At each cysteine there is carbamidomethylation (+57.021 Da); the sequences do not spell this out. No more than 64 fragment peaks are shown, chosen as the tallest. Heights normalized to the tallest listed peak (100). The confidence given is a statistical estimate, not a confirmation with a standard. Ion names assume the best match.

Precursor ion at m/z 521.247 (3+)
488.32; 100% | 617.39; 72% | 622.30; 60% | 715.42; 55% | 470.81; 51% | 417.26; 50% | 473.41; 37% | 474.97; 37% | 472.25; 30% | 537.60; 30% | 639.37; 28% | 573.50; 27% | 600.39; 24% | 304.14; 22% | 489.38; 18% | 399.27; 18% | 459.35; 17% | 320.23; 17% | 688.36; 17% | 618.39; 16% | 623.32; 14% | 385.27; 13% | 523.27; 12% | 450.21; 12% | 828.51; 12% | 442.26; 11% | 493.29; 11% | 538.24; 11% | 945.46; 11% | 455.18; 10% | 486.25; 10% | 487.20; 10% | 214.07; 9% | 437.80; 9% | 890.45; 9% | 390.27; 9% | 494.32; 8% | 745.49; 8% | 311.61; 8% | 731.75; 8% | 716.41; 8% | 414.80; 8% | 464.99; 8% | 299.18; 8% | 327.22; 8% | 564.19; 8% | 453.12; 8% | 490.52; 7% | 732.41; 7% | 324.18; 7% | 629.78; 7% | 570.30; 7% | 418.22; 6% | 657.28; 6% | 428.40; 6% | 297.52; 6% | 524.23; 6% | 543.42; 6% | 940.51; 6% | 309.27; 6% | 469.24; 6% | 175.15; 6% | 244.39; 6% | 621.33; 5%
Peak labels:
175.15	y1 +R
617.39	y5
745.49	y6 +Q
437.80	y7++ +E
573.50	y10++ +AEA
417.26	b3 +EMR
688.36	b6 +AEA
399.27	b3-H2O
473.41	y8++ or b8++
488.32	y4 or b4
537.60	b9++ or y9++
600.39	y5-NH3 or b5-NH3
945.46	b8 or y8
418.22	b3 iso1
618.39	y5 iso1
ID: EMRAEAEQQ[+0.9840]LQ[+0.9840]AR
Confidence: likely, 65%
Other candidates: EMRAEAEQ[+0.9840]Q[+0.9840]LQAR, long shot, 20%; EMRAEAEQ[+0.9840]QLQ[+0.9840]AR, long shot, 5%
Too few site-determining ions to place the modification firmly.

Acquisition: Cleavage enzyme: trypsin. Acquisition: CID on LTQ Orbitrap Velos. Expect fragment mass errors of up to 0.5 m/z.